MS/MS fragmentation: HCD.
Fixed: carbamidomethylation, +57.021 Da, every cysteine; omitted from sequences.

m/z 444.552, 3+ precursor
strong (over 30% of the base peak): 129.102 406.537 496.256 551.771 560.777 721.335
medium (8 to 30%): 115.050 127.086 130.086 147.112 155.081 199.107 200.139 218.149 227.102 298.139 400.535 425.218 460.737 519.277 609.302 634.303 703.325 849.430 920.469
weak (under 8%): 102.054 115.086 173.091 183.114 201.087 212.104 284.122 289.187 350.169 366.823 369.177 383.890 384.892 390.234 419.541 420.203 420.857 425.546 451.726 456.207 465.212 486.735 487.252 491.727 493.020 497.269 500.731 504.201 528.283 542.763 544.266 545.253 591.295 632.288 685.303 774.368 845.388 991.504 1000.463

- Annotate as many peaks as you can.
  406.537 (y12+++); 129.102 (y1-H2O); 560.777 (y11++); 496.256 (y10++); 721.335 (y7); 551.771 (y11-H2O++); 609.302 (y12++); 227.102 (internal PE); 147.112 (y1); 127.086 (internal GP-CO); 199.107 (internal PE-CO); 115.050 (b2); 218.149 (y2); 460.737 (y9++); 130.086 (y1-NH3); 425.218 (y8++); 634.303 (y6); 849.430 (y8); 155.081 (internal GP); 519.277 (y5); 703.325 (y7-H2O); 200.139 (y2-H2O); 920.469 (y9); 298.139 (internal PEA); 390.234 (y4); 289.187 (y3); 991.504 (y10); 369.177 (internal PEAA); 465.212 (b6-H2O); 212.104 (b3); 425.546 (y13+++); 102.054 (imm(E)); 201.087 (internal EA); 173.091 (internal TA); 487.252 (y10-H2O++); 284.122 (internal GPE); 497.269 (internal PEAAK)

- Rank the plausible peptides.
  GGPEAAKSDETAAK (very high)